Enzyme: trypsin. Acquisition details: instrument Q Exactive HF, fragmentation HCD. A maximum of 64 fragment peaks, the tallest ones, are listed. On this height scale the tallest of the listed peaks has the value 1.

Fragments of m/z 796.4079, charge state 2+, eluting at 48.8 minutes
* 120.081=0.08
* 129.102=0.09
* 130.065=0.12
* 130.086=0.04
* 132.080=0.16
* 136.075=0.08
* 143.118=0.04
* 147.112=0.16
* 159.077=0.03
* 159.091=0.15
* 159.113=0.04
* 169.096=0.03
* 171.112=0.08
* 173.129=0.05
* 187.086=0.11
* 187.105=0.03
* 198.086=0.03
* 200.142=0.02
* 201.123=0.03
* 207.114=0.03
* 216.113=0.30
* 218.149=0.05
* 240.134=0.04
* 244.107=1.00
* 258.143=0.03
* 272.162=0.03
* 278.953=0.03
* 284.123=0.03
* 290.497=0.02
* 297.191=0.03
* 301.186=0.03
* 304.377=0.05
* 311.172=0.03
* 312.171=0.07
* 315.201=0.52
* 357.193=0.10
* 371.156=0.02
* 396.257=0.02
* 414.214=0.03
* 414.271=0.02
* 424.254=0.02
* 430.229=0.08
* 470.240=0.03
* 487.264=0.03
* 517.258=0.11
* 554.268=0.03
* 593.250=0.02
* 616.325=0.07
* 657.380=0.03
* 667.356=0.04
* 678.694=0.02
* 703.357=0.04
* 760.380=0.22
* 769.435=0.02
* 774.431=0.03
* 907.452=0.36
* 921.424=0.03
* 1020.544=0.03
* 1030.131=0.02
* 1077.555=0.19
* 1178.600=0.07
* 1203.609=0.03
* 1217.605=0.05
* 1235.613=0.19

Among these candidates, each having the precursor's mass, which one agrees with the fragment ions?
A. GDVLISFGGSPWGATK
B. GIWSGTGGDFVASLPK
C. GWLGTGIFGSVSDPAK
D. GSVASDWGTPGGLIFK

C

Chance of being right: 99%
Fragment assignments:
- y1, 147.112
- y2, 218.149
- y3, 315.201
- y4, 430.229
- y5, 517.258
- y6, 616.325
- y7, 703.357
- y8, 760.380
- y9, 907.452
- y10, 1020.544
- y11, 1077.555
- y12, 1178.600
- y13, 1235.613
- b2, 244.107
- b3, 357.193
- b4, 414.214
- y1-H2O, 129.102
- y1-NH3, 130.086
- y2-NH3, 201.123
- y3-H2O, 297.191
- y13-H2O, 1217.605
- b6-H2O, 554.268
- b7-H2O, 667.356
- a2, 216.113
- int(LG-CO), 143.118
- int(GT), 159.077
- int(SV-CO), 159.113
- int(PA), 169.096
- int(LG), 171.112
- int(SV), 187.105
- int(LGT), 272.162
- int(DPA), 284.123
- int(SDPA), 371.156
- immonium F, 120.081
- immonium W, 159.091